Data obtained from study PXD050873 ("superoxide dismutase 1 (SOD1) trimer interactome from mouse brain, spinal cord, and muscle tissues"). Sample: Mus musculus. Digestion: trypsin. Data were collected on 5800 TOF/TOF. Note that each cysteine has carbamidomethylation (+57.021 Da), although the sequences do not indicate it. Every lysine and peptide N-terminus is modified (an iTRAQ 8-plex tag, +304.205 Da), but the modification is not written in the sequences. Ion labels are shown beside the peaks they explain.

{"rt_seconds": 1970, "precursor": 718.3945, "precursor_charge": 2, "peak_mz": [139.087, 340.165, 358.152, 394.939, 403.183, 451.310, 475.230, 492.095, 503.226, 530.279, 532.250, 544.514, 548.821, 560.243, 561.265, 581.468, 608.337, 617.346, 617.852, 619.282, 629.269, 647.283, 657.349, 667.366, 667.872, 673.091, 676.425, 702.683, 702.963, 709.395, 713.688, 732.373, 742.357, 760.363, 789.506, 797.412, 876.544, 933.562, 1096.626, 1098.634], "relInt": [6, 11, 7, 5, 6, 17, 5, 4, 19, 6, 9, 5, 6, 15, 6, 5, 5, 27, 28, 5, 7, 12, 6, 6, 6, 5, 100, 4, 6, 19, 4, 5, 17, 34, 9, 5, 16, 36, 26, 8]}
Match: unidentified